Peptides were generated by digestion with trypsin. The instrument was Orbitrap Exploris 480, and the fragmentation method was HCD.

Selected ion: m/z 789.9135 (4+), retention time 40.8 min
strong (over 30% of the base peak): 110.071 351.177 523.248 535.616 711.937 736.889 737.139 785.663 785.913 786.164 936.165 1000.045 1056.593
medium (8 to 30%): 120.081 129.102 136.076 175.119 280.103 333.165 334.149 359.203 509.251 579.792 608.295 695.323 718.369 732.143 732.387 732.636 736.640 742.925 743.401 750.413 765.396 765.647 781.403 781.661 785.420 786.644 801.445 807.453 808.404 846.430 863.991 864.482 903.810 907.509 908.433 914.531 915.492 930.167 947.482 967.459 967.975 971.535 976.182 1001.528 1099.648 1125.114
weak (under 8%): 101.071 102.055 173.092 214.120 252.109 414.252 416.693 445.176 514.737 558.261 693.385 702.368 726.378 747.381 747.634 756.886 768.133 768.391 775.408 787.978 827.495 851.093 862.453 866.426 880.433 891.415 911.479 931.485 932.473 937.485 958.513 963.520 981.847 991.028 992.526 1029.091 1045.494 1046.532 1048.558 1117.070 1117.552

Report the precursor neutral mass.
M = (m/z − 1.00728) × 4 = 3155.625 Da.

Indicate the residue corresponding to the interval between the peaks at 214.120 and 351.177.
The residue mass of histidine (H) is 137.059, which matches the gap of 137.057.

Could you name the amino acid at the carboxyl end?
Arginine, i.e. R.

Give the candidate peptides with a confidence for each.
VNHPSEMLHIGQSLEVVILEVDREKER (90%)

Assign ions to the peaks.
101.07 imm Q | 102.06 imm E | 110.07 imm H | 175.12 y1 | 214.12 b2 | 252.11 internal-NH | 333.17 b3-H2O | 334.15 b3-NH3 | 351.18 b3 | 359.20 y5 2+ | 414.25 y3-H2O | 445.18 internal-PSEM | 514.74 b9-NH3 2+ | 523.25 b9 2+ | 558.26 internal-PSEML | 579.79 b10 2+ | 608.30 b11 2+ | 693.39 y11 2+ | 695.32 internal-PSEMLH | 736.64 y25 4+ | 736.89 y25 4+ isotope | 737.14 y25 4+ 2nd isotope | 742.93 y12 2+ | 750.41 y19 3+ | 785.42 precursor-H2O 4+ | 785.66 precursor-NH3 4+ | 785.91 precursor-NH3 4+ isotope | 786.16 precursor-NH3 4+ 2nd isotope | 807.45 y13 2+ | 863.99 y14 2+ | 880.43 a8 | 891.42 b8-NH3 | 903.81 y23 3+ | 907.51 y15 2+ | 908.43 b8 | 931.49 y7 | 936.17 y24 3+ | 971.54 y16 2+ | 981.85 y25 3+ | 991.03 y17-H2O 2+ | 992.53 b18 2+ | 1000.05 y17 2+ | 1045.49 b9 | 1056.59 y18 2+ | 1125.11 y19 2+